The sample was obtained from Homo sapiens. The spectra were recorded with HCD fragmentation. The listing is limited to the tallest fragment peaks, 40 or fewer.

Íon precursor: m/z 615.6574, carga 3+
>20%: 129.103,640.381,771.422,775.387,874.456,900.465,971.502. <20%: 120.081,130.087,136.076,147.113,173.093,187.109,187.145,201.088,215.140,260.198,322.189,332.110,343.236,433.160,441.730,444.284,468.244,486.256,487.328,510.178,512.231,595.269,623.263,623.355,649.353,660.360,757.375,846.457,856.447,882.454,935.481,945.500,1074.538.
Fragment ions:
- y1 +K, 147.113
- y2 +L, 260.198
- y3++ +I, 187.145
- y4 +N, 487.328
- y5 +H[Oxidation], 640.381
- y6 +M, 771.422
- y7 +E, 900.465
- y8 +A, 971.502
- y8++, 486.256
- b3 +KTI, 343.236
- b4 +T, 444.284
- b6 +SE, 660.360
- b7 +D, 775.387
- b8 +V, 874.456
- b9 +A, 945.500
- b10 +E, 1074.538
- y1-H2O, 129.103
- y1-NH3, 130.087
- y5-NH3, 623.355
- y7-H2O, 882.454
- y7-H2O++, 441.730
- b7-H2O, 757.375
- b8-H2O, 856.447
- a8, 846.457
- AE-CO internal, 173.093
- AE internal, 201.088
- TI internal, 215.140
- SED internal, 332.110
- TSED internal, 433.160
- MH[Oxidation]NI internal, 512.231
Proposed sequence: KTITSEDVAEMH[Oxidation]NILK - possible, 60%; or KTITSEDVAEM[Oxidation]HNILK - possible, 40%
Protein: Phosphatidylinositol 5-phosphate 4-kinase type-2 alpha (PIP4K2A, P48426) | Protein's organism: Homo sapiens | Measured neutral mass: 1843.950 Da